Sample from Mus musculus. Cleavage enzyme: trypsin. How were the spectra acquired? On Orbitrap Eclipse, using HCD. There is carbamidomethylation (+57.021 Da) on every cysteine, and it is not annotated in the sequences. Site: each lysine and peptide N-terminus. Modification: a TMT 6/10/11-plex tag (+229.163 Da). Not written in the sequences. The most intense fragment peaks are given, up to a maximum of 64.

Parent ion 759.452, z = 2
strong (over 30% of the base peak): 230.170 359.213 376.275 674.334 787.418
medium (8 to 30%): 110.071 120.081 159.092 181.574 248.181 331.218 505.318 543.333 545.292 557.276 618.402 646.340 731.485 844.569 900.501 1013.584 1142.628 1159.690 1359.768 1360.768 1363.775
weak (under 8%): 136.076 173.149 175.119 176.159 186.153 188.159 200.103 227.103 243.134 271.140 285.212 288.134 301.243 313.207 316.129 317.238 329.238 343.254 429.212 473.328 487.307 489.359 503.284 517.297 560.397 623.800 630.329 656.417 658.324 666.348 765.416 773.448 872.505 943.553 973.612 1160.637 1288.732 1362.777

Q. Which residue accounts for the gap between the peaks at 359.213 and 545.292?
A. The spacing comes out at 186.079. That corresponds to tryptophan (W), residue mass 186.079.

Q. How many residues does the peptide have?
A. Residues: 8.

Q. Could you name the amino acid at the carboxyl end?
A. Lysine (K)

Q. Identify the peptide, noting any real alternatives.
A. Q[Deamidated]WELLLEK
Assignment confidence: confident, 99%

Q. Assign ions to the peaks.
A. 159.092 [Imm-W], 230.170 [tag ion], 243.134 [internal EL], 288.134 [internal WE-CO], 316.129 [internal WE], 331.218 [a1], 359.213 [b1], 376.275 [y1], 429.212 [internal WEL], 487.307 [y6^2], 505.318 [y2], 517.297 [a2], 545.292 [b2], 618.402 [y3], 646.340 [a3], 674.334 [b3], 731.485 [y4], 787.418 [b4], 844.569 [y5], 872.505 [a5], 900.501 [b5], 973.612 [y6], 1013.584 [b6], 1142.628 [b7], 1159.690 [y7]

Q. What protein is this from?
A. Spectrin alpha chain, non-erythrocytic 1 (Sptan1, P16546), residues 130 to 137.

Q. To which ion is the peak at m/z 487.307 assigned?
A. The peak at m/z 487.307 belongs to y6^2, i.e. the last 6 residues (ELLLEK), charge 2+.

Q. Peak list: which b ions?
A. b1, b2, b3, b4, b5, b6 and b7.

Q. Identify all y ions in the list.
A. y1, y2, y3, y4, y5, y6 and y7.